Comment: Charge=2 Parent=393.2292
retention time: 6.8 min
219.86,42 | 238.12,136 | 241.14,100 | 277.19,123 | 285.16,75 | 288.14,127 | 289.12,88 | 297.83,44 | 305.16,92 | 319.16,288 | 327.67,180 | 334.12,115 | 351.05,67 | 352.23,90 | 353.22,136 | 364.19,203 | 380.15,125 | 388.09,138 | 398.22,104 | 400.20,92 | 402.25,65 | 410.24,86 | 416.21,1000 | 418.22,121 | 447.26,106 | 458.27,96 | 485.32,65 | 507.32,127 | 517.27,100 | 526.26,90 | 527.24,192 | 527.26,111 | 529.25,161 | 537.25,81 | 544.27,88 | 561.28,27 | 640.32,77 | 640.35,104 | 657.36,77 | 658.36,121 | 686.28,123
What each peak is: y3 +GDK 319.16, y4 +P 416.21, y5 +Q 544.27, y6 +L 657.36, y5-H2O 526.26, y5-NH3 527.24, b3-H2O 352.23, b3-NH3 353.22
Proposed peptide: KLQPGDK [0.98]
Mods: none
Calculated monoisotopic mass: 784.4443 Da
Backbone bonds with an ion: 4 of 6
Protein: DNA-directed RNA polymerase subunit beta (rpoB, B8GZW7)
Residues: 1077-1083
Taxon: Caulobacter vibrioides
Observed mass: 784.444 Da
Residues whose order the peaks leave open: G5-K7

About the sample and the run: Organism: Caulobacter vibrioides NA1000. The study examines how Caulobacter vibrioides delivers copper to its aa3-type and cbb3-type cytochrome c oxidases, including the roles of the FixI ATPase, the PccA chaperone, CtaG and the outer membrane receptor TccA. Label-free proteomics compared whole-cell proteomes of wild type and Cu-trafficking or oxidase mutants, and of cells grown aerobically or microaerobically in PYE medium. Conditions of this sample: strain: NA1000; material: whole cells. Digestion enzyme: trypsin. Acquired on timsTOF Pro.